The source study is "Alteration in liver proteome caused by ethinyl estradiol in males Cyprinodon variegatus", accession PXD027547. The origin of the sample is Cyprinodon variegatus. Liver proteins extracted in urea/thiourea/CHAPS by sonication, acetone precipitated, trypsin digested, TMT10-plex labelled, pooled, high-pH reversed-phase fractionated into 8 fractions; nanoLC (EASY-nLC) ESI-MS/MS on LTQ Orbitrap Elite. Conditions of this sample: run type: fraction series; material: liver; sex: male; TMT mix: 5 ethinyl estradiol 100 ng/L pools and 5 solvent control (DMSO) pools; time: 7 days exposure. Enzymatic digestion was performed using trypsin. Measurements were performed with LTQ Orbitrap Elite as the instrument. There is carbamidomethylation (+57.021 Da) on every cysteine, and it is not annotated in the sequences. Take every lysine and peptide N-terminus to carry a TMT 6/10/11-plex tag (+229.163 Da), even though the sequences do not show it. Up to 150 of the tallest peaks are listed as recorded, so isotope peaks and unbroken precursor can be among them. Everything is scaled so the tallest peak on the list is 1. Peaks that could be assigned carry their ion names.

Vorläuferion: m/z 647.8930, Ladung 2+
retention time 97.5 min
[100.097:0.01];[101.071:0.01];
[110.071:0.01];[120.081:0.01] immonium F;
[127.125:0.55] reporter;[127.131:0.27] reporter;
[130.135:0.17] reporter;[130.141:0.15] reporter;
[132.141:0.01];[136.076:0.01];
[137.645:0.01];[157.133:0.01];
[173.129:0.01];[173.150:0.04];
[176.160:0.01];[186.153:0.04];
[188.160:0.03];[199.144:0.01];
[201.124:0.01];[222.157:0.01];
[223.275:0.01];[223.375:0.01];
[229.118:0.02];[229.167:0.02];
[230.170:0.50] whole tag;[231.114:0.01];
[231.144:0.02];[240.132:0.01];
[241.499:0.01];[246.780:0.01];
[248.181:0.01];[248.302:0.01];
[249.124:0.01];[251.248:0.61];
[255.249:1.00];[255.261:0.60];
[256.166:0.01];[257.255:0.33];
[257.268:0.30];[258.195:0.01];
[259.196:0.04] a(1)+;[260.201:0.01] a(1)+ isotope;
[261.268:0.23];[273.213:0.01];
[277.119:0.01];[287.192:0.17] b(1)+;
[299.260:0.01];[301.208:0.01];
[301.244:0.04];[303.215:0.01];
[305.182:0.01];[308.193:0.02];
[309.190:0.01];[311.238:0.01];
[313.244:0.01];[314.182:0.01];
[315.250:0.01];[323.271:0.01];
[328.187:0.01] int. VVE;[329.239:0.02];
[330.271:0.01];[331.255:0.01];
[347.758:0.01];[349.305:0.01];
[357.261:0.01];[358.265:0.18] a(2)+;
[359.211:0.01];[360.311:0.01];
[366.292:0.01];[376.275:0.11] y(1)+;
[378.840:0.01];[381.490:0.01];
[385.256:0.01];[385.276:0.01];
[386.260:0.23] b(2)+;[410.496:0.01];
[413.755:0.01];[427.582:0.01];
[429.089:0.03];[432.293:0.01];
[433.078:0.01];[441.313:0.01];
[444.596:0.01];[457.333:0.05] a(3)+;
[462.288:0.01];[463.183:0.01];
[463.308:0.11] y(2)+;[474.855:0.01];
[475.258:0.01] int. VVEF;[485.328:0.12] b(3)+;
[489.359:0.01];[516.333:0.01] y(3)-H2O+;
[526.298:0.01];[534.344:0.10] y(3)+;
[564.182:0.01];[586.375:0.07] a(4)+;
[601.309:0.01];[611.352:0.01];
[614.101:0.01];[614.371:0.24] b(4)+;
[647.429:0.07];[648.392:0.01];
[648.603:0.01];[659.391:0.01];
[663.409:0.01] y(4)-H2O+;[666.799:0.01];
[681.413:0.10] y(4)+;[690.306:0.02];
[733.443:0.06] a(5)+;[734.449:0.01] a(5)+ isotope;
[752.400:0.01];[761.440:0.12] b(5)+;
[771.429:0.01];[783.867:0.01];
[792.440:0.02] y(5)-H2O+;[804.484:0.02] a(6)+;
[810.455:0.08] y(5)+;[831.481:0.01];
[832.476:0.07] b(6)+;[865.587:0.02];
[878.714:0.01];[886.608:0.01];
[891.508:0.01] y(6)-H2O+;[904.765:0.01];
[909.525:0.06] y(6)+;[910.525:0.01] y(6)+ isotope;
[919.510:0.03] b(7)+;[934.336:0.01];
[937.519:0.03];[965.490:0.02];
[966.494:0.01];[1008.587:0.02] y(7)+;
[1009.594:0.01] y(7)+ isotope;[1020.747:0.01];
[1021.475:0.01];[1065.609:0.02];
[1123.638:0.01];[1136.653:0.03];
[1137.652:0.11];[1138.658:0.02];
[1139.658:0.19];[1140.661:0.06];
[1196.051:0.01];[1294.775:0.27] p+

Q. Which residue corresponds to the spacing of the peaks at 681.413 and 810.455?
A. The gap comes to 129.042. The residue that fits is glutamate (E), residue mass 129.043.

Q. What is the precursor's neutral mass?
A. 1293.771 Da, which is the difference m/z − 1.00728 multiplied by 2.

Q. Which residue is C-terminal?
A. The residue is lysine (K).

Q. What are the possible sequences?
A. GVVEFASK, very high, 99%

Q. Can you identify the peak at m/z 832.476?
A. For m/z 832.476, the assignment is b(6)+: the first 6 residues (GVVEFA), charge 1+.